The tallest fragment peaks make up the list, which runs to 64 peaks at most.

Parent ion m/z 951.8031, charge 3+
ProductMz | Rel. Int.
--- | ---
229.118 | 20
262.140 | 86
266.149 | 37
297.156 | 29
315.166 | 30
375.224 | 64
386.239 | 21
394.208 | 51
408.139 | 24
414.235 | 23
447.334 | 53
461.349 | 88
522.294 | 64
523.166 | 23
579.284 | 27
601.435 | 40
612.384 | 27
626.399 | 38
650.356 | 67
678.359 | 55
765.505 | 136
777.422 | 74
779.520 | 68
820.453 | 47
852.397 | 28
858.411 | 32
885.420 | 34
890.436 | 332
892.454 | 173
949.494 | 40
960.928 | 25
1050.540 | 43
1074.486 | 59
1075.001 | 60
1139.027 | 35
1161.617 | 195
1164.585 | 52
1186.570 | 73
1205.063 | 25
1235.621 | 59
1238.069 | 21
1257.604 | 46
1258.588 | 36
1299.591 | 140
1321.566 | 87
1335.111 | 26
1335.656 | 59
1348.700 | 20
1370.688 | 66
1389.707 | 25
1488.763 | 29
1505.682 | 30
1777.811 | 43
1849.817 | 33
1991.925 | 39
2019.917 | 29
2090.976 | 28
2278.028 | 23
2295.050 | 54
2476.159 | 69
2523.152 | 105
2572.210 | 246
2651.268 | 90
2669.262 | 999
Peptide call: IAPPAQGQVVDYEDLANTEAVQFLDK, carrying a sodium ion in place of a proton (+21.982 Da) at an undetermined site
Probability correct: 90%
Assignments:
ion	m/z
internal DL	229.118
y2	262.140
internal APP	266.149
internal PAQ	297.156
y3	375.224
internal PPAQ	394.208
y4	522.294
internal PPAQGQ	579.284
y5	650.356
y7	820.453
y8	949.494
y9	1050.540
y10	1164.585
y11	1235.621
y22(2+)	1238.069
y12	1348.700
b14	1505.682
y15	1777.811
y17	1991.925
y18	2090.976
y23	2572.210
y24-H2O	2651.268
y24	2669.262

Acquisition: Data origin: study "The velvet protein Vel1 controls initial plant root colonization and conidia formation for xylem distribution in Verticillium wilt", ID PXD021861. Source species: Verticillium dahliae JR2. Conditions of this sample: strain: JR2; material: mycelium; medium: potato dextrose medium; time: 72 h growth; extract: GFP-Trap affinity pull-down. The proteins were cleaved with trypsin. Mass spectrometer: Q Exactive HF. Fragment m/z values are singly charged equivalents where a charge could be assigned, and as recorded otherwise.